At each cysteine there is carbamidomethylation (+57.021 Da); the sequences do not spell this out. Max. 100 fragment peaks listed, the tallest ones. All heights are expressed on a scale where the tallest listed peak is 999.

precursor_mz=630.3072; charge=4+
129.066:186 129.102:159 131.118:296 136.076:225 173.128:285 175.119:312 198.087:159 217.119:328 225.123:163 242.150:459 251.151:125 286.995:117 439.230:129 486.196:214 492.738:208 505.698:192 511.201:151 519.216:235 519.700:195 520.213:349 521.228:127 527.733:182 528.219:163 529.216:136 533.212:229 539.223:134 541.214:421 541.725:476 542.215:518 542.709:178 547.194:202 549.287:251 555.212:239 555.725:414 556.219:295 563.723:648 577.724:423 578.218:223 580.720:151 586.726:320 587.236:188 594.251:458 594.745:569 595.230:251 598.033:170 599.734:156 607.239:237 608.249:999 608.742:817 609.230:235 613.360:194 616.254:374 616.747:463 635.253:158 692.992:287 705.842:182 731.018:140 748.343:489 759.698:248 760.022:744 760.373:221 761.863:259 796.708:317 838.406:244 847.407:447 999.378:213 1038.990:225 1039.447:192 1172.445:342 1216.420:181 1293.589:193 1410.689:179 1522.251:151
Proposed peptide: IQSISQGEHQPTDLHVIDCQGR [fairly confident, 90%]
PTMs: only the fixed ones; Molecular formula: C104H168N34O37S; Mass error: -1.3 ppm; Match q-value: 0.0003; Protein: DNA, SC001 (AO090001000184, Q2UNY3); Protein positions: 51-72; Order not shown by the fragments: I1-Q2, S3-I4, S5-E8, H9-Q10, P11-D13, D18-G21
Fragment annotation: 175.119: y1, 225.123: b2-NH3, 242.150: b2, 492.738: y8++, 549.287: y9++, 635.253: y5, 692.992: y18+++, 705.842: y12++, 748.343: y6, 759.698: y20+++, 838.406: y14++, 847.407: y7, 1038.990: y18++, 1410.689: y12

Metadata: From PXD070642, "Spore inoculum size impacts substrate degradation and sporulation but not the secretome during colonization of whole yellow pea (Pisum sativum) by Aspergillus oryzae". The study's record names Lathyrus oleraceus and Aspergillus oryzae RIB40. Sample details: material: aqueous extract of colonized pea; time: 7 days; medium: whole yellow pea (solid-state fermentation). The peptides come from proteins digested with trypsin. The instrument used was Orbitrap Exploris 480.